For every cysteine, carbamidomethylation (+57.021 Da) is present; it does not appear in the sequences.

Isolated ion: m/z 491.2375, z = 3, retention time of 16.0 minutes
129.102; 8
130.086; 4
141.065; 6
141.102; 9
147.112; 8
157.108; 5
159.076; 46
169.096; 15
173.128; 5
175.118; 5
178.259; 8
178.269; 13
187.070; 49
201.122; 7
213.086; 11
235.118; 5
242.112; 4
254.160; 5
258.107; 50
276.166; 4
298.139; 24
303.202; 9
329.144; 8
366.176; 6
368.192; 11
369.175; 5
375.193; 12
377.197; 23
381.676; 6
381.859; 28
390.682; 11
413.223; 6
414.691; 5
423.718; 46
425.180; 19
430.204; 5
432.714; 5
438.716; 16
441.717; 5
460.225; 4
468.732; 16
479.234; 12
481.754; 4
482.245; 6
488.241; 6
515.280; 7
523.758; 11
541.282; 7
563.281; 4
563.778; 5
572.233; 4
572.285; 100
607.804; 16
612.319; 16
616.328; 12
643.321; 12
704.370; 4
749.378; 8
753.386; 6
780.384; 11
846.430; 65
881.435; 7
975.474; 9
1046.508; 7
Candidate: DAAAPAEPHAQHTR
How sure: very high
Formula: C61H94N22O21
Precursor error: -3.9 ppm
Bonds covered: 12 of 13
From protein: Wolframin (WFS1, A0A8I5NSY6)
Location: 56-69
Matched peaks: 141.10 int AP-CO | 157.11 y1-H2O | 159.08 a2 | 169.10 int AP | 175.12 y1 | 187.07 b2 | 235.12 int PH | 258.11 b3 | 276.17 y2 | 298.14 int PAE | 329.14 b4 | 369.18 int APAE | 375.19 y6++ | 413.22 y3 | 423.72 y7++ | 488.24 y8++ | 523.76 y9++ | 541.28 y4 | 563.28 y10-H2O++ | 563.78 y10-H2O++ 13C | 572.29 y10++ | 607.80 y11++ | 612.32 y5 | 643.32 y12++ | 749.38 y6 | 846.43 y7 | 975.47 y8 | 1046.51 y9
Another precursor seems to contribute: VEHTPDGVK/2 at m/z 491.25, with 147.11 y1 | 303.20 y3 | 366.18 b3 | 515.28 y5 | 616.33 y6 | 753.39 y7

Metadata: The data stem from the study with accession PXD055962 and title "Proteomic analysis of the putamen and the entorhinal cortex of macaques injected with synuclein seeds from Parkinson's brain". Sample conditions: organism: Papio (baboon). The protease here was trypsin. The fragmentation method was HCD, and the measurements were made on Orbitrap Fusion Lumos.